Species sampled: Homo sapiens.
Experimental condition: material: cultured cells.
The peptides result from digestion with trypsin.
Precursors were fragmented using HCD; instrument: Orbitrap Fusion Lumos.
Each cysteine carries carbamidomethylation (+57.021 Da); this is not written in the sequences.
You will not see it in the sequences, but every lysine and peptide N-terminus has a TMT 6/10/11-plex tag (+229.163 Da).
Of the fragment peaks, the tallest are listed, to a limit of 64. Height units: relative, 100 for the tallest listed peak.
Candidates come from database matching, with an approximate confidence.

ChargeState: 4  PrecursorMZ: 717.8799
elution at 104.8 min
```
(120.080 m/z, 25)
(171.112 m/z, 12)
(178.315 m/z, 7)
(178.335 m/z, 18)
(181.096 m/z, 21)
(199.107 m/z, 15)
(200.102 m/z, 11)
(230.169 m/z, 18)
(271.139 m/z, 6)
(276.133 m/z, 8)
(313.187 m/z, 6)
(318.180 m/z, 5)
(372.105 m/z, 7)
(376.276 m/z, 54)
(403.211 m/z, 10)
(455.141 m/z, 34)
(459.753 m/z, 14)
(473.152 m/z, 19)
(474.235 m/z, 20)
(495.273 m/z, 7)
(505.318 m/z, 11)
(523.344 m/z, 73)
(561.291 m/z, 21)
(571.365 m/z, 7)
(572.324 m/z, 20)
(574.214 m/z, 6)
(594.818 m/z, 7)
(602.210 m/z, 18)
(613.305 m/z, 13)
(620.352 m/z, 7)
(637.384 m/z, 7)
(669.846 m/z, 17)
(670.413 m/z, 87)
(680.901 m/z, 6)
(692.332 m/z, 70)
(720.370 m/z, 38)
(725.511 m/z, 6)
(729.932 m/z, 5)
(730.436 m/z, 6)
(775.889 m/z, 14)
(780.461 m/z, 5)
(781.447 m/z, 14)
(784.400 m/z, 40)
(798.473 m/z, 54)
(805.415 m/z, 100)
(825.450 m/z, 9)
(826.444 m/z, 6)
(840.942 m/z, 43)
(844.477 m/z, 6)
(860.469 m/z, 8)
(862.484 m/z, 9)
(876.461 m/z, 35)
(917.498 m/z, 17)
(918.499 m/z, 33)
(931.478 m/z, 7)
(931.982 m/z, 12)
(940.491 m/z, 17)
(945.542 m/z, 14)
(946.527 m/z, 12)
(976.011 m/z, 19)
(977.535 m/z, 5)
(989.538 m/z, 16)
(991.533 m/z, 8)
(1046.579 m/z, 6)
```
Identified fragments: y(1) +K at 376.276, y(2) +E at 505.318, y(3) +D at 620.352, y(8)++ at 613.305, y(9)++ +I at 669.846, y(10)++ +T at 720.370, y(11)++ +Q at 784.400, y(12)++ +L at 840.942, y(13)++ +A at 876.461, y(14)++ +Q at 940.491, y(15)++ +A at 976.011, b(3) +EMA at 561.291, b(4) +M at 692.332, b(5) +L at 805.415, b(6) +I at 918.499, b(7) +A at 989.538, y(6)-NH3 at 931.478, y(11)-NH3++ at 775.889, y(14)-NH3++ at 931.982, internal AQ at 200.102, internal AQA at 271.139, internal IAQ at 313.187, cleaved tag at 230.169
Likeliest peptide: EMAMLIAQALQTINYGRDDEK
Probability correct: 99%
Mods: only the fixed ones
Molecular formula: C118[13C]8H208N30[15N]2O39S2
Precursor error: -0.8 ppm
Explained intensity: 49%
Bond coverage: 14 of 20
Protein match: Inositol monophosphatase 2 (IMPA2, O14732)
Position in protein: 268-288
Neutral mass: 2867.490 Da
Order taken from the database: E1-A3, N14-D18